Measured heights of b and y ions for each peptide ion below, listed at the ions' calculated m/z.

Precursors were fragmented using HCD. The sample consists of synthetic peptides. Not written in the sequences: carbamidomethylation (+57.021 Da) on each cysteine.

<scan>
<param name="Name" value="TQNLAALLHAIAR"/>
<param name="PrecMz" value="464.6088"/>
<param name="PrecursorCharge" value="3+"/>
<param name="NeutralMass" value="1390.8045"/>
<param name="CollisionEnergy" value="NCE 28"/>
<mz>175.119 230.114 246.156 284.172 340.714 344.156 359.240 397.256 430.277 432.774 457.241 468.293 524.835 567.336 573.835 581.856 645.886 680.420 793.504 864.541 935.578</mz>
<int>40 519 40 160 90 90 60 80 230 250 40 619 330 360 60 999 30 230 140 190 220</int>
<annotation>"y1" "b2" "y2" "y5++" "y6++" "b3" "y3" "y7++" "y4" "y8++" "b4" "y9++" "y10++" "y5" "b11++" "y11++" "y12++" "y6" "y7" "y8" "y9"</annotation>
</scan>

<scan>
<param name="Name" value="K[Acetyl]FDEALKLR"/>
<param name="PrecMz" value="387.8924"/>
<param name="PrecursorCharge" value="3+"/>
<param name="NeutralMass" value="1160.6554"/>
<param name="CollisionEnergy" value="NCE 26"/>
<mz>175.119 208.653 265.195 288.203 300.713 318.181 365.235 416.298 422.748 433.208 496.282 529.382 562.251 600.419 633.288 729.462 844.489</mz>
<int>70 30 60 230 160 80 180 420 619 100 999 220 90 190 70 100 80</int>
<annotation>"y1" "y3++" "y4++" "y2" "y5++" "b2" "y6++" "y3" "y7++" "b3" "y8++" "y4" "b4" "y5" "b5" "y6" "y7"</annotation>
</scan>

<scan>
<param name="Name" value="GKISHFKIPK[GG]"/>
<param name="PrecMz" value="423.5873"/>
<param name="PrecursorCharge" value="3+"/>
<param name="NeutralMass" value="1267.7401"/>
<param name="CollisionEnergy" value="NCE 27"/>
<mz>186.124 261.156 262.153 299.208 335.687 358.208 386.240 399.735 456.277 471.293 485.777 504.803 523.299 542.319 606.367 670.367 746.456 798.462 911.546</mz>
<int>636 182 318 136 45 999 227 318 590 91 318 182 272 272 318 182 136 227 590</int>
<annotation>"b2" "y1" "b5++" "b3" "b6++" "y2" "b4" "b7++" "b8++" "y3" "y7++" "b9++" "b5" "y8++" "y9++" "b6" "y5" "b7" "b8"</annotation>
</scan>